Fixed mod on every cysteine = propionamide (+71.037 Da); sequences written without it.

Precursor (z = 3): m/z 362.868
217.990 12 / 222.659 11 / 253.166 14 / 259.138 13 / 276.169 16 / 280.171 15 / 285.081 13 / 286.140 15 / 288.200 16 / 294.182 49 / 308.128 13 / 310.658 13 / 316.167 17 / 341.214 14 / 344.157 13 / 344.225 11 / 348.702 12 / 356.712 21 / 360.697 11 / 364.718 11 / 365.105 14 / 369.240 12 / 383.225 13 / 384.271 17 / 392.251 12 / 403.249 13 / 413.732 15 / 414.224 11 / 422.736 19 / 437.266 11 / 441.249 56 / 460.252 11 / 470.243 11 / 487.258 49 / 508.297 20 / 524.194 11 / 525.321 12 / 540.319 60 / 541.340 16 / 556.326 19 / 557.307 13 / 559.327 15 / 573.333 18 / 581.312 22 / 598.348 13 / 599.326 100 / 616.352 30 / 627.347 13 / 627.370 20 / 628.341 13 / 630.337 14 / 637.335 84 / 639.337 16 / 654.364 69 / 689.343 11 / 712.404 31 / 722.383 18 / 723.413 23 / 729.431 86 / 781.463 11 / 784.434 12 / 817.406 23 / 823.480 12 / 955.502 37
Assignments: 222.659: y3(2+) +LRR, 559.327: y4 +D, 280.171: y4(2+), 616.352: y5 +G, 729.431: y6 +L, 422.736: y7(2+) +D, 487.258: y8(2+) +E, 598.348: y5-H2O, 599.326: y5-NH3, 712.404: y6-NH3, 356.712: y6-NH3(2+), 413.732: y7-H2O(2+), 414.224: y7-NH3(2+), 955.502: y8-H2O, 286.140: int. DLG
Putative peptide: LEDLGDLRR (near certain, 99%)
Elemental formula: C45H79N15O16
Measured neutral mass: 1085.582 Da

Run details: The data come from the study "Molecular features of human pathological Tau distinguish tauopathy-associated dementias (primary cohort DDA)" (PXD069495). Sampled organism(s): Homo sapiens. Conditions of this sample: material: cerebral cortex; clinical group: chronic traumatic encephalopathy; extract: sarkosyl-insoluble fraction. The digestion used trypsin. Run on timsTOF Pro.